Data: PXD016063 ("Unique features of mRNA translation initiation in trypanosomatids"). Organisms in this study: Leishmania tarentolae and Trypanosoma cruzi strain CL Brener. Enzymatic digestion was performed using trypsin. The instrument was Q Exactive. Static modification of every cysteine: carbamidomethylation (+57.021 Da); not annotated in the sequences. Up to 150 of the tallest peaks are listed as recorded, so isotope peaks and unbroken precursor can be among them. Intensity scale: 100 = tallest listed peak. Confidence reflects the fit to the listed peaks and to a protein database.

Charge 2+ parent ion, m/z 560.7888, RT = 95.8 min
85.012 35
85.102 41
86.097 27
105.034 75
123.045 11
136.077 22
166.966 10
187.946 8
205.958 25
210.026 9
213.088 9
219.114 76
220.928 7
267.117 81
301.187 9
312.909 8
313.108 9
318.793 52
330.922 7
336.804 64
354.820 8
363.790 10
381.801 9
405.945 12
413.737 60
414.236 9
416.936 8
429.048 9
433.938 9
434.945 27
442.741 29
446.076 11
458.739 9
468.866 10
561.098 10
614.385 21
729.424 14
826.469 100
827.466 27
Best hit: YMPDISIGPK
Estimated confidence: fairly high
Close rivals: none
Formula: C51H81N11O15S
Calculated mass: 1119.5634 Da
Error: -0.3 ppm
Share of listed intensity explained: 36%
Backbone bonds with an ion: 3 of 9
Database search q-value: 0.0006
Neutral mass: 1119.563 Da
Order taken from the database: Y1-M2, P3-D4, I5-I7, G8-K10
Annotation:
301.187 y3
614.385 y6
826.469 y8
413.737 y8++
267.117 a2
86.097 imm L/I
136.077 imm Y
414.236 y8++ iso1
827.466 y8 iso1